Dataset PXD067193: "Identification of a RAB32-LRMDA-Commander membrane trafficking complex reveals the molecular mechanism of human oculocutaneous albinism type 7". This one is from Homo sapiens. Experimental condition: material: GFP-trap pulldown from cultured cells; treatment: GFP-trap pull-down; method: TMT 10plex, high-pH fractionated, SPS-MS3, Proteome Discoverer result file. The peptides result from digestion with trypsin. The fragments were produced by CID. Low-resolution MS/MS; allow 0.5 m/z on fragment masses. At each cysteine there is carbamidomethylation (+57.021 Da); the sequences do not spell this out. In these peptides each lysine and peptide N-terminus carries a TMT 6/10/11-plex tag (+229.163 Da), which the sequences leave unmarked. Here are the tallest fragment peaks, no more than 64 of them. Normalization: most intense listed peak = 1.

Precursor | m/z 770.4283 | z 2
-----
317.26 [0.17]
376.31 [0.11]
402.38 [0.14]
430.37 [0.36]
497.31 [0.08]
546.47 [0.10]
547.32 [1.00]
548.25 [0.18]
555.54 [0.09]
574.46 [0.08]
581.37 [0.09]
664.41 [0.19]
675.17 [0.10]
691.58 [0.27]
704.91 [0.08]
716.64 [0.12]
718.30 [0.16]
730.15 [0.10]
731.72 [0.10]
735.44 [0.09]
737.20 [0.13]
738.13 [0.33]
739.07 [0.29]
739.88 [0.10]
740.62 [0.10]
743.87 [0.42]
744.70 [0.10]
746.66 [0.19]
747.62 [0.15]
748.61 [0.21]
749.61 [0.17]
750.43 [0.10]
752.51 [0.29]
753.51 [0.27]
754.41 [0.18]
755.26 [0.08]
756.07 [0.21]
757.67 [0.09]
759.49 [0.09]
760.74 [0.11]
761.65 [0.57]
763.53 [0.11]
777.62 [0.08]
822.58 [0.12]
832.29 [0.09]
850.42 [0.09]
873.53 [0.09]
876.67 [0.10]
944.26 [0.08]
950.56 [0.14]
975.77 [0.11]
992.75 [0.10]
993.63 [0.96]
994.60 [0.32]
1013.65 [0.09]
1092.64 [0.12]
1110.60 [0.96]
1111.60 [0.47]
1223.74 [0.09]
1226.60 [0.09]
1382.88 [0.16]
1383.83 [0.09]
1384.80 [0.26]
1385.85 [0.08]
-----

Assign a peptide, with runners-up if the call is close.
1. SLPHITDVSWR (confidence 99%)

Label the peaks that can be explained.
547.32 is y4; 763.53 is y6; 1013.65 is y8; 1110.60 is y9; 1223.74 is y10; 317.26 is b1; 430.37 is b2; 664.41 is b4; 777.62 is b5; 993.63 is b7; 497.31 is b7 2+; 1092.64 is b8; 759.49 is b5-H2O; 402.38 is a2; 761.65 is p-H2O 2+; 548.25 is y4 iso1; 994.60 is b7 iso1; 1111.60 is y9 iso1

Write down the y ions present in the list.
y4, y6, y8, y9 and y10.